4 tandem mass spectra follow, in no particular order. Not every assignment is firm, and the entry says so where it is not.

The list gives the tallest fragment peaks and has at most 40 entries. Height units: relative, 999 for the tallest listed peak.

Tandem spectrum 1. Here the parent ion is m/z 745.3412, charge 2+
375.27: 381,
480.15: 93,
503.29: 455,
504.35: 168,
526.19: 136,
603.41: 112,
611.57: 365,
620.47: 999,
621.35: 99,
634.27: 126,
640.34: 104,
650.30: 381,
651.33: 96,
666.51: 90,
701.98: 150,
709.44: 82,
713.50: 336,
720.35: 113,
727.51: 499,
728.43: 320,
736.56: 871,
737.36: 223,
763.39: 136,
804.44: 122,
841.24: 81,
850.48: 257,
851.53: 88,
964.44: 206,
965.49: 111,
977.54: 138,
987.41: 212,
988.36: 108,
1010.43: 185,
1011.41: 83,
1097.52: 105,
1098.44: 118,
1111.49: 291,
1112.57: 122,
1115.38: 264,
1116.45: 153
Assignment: unidentified

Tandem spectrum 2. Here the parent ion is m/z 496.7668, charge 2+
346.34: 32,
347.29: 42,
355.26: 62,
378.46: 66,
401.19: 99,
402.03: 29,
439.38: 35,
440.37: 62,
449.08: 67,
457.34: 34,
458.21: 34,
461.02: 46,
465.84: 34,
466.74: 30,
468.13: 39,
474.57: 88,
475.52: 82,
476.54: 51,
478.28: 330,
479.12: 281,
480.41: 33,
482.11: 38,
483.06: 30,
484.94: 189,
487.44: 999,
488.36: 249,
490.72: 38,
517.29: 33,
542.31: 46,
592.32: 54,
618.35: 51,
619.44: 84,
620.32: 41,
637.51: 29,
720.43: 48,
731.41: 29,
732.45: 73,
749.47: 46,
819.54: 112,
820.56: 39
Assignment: M[+15.9949]NLMLINK
ID confidence: low
Runners-up: nothing close
Identified fragments:
346.34: 32 unknown,
347.29: 42 a3,
355.26: 62 unknown,
378.46: 66 unknown,
401.19: 99 unknown,
402.03: 29 unknown,
439.38: 35 unknown,
440.37: 62 unknown,
449.08: 67 unknown,
457.34: 34 unknown,
458.21: 34 unknown,
461.02: 46 unknown,
465.84: 34 unknown,
466.74: 30 unknown,
468.13: 39 unknown,
474.57: 88 unknown,
475.52: 82 unknown,
476.54: 51 unknown,
478.28: 330 a4,
479.12: 281 unknown,
480.41: 33 unknown,
482.11: 38 unknown,
483.06: 30 unknown,
484.94: 189 unknown,
487.44: 999 y4,
488.36: 249 y4 iso1,
490.72: 38 unknown,
517.29: 33 unknown,
542.31: 46 unknown,
592.32: 54 unknown,
618.35: 51 y5,
619.44: 84 b5,
620.32: 41 b5 iso1,
637.51: 29 unknown,
720.43: 48 unknown,
731.41: 29 y6,
732.45: 73 b6,
749.47: 46 unknown,
819.54: 112 unknown,
820.56: 39 unknown

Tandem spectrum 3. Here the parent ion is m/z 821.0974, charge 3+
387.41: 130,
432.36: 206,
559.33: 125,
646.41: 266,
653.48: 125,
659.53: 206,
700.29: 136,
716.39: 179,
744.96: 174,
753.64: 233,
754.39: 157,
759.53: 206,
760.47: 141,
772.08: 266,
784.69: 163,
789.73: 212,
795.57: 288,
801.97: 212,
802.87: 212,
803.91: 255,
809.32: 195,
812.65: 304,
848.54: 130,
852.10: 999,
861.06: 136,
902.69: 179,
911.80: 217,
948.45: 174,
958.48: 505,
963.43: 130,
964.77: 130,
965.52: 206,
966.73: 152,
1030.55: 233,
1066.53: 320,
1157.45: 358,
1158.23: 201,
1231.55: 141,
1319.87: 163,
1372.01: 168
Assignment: unidentified

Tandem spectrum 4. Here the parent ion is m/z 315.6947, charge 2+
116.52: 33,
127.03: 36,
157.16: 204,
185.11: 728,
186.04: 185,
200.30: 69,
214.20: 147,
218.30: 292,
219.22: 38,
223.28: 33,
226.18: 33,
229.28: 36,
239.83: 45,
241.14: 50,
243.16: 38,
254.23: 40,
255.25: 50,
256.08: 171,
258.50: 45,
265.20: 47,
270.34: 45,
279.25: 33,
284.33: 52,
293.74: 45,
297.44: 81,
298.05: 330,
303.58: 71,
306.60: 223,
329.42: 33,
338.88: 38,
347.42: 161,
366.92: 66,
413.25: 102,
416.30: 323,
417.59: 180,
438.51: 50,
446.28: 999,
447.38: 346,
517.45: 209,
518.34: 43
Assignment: no confident match

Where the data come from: Organisms in this study: Bathymodiolus thermophilus and Bathymodiolus azoricus. Digestion of the proteins employed trypsin. The fragment scans are low resolution (about ±0.5 m/z).